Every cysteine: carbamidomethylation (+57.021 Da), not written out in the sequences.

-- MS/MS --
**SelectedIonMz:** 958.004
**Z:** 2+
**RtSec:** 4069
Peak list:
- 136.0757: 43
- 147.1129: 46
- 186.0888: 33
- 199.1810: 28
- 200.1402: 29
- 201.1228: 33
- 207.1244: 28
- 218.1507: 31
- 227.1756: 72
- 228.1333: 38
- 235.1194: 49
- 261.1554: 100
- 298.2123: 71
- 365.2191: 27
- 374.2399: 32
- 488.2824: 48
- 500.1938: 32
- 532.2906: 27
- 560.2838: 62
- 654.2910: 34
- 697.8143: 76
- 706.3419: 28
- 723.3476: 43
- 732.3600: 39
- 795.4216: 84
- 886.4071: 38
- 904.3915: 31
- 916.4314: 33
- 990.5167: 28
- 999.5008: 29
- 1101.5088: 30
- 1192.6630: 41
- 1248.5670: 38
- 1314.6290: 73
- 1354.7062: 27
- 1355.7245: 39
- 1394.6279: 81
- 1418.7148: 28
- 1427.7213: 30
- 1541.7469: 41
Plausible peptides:
1. (pyro)-QTIPHYYLSVEININK | 99%
Mods: cyclisation to pyroglutamate on the N-terminus | Chemical formula: C89H135N21O26 | Matched intensity: 55% | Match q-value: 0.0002 | From protein: dihydrolipoyllysine-residue acetyltransferase (PSYICH_LOCUS13433, A0A9P0D801) | Residues: 299-314 | Species: Psylliodes chrysocephalus | Precursor neutral mass: 1913.993 Da
Marked peaks: 147.1129 y1; 261.1554 y2; 374.2399 y3; 488.2824 y4; 1192.6630 y10; 1355.7245 y11; 795.4216 y13^2+; 560.2838 b5; 723.3476 b6; 886.4071 b7; 999.5008 b8; 1314.6290 b11; 1427.7213 b12; 1541.7469 b13; 532.2906 a5; 200.1402 internal-IN-CO; 201.1228 internal-LS; 207.1244 internal-PH-CO; 228.1333 internal-IN; 235.1194 internal-PH; 136.0757 immonium Y

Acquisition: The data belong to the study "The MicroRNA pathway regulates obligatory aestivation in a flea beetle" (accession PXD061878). The sample comes from Psylliodes chrysocephalus. Experimental condition: material: whole body, adult females (pool of 4). Proteolysis was carried out with trypsin. Spectra from Q Exactive, fragmentation method HCD.